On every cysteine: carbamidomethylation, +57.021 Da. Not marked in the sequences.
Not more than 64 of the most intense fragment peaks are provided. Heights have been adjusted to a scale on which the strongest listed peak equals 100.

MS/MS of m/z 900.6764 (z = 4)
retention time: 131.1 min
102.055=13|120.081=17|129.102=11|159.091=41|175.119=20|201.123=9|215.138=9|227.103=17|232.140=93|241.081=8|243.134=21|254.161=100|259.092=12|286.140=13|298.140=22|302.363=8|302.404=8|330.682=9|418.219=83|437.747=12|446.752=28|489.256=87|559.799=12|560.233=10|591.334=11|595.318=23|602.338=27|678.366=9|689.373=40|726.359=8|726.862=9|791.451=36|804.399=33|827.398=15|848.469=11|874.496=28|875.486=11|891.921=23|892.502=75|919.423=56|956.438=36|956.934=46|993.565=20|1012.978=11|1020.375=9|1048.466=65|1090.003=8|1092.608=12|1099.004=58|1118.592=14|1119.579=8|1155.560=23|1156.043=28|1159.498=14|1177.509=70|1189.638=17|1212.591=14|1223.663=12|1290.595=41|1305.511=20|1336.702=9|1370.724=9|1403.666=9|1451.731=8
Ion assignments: 175.119 (y1 +R), 232.140 (y2 +G), 418.219 (y3 +W), 489.256 (y4 +A), 602.338 (y5 +L), 689.373 (y6 +S), 804.399 (y7 +D), 919.423 (y8 +D), 1048.466 (y9 +E), 1177.509 (y10 +E), 1290.595 (y11 +L), 1403.666 (y12 +I), 254.161 (b2 +RP), 591.334 (b5 +HSL), 678.366 (b6 +S), 791.451 (b7 +I), 892.502 (b8 +T), 446.752 (b8++), 1118.592 (b10 +PE), 559.799 (b10++), 1189.638 (b11 +A), 595.318 (b11++), 1336.702 (b12 +F), 1451.731 (b13 +D), 726.359 (b13++), 827.398 (b15++ +SD), 891.921 (b16++ +E), 956.438 (b17++ +E), 1012.978 (b18++ +L), 1099.004 (b20++ +GD), 1155.560 (b21++ +I), 1159.498 (y10-H2O), 330.682 (b6-H2O++), 874.496 (b8-H2O), 437.747 (b8-H2O++), 1090.003 (b20-H2O++), 201.123 (int SL), 215.138 (int IT), 227.103 (int PE), 241.081 (int EE-H2O), 243.134 (int EL), 259.092 (int EE), 286.140 (int LGD), 298.140 (int PEA), 560.233 (int PEAFD), 102.055 (Imm-E), 120.081 (Imm-F), 159.091 (Imm-W), 726.862 (b13++ iso1), 875.486 (b8-H2O iso1), 956.934 (b17++ iso1), 1119.579 (b10 iso1), 1156.043 (b21++ iso1)
Proposed peptides:
  RPHSLSITPEAFDSDEELGDILEEDDSLAWGR (prob. 0.99)
Modifications: none; Mass error: +1.8 ppm; Protein match: Protein bassoon (Bsn, O88737); Location: 776-807; Species: Mus musculus; Order not shown by the fragments: R1-P2, H3-L5, P9-E10, S14-D15, G19-D20

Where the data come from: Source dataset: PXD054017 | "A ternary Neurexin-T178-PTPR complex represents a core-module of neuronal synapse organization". Species in the dataset: Mus musculus and Rattus norvegicus. Experimental condition: material: brain membrane fraction; treatment: none (input membranes); method: Q Exactive HF-X, HCD top25. Digested with trypsin. Fragmentation | HCD.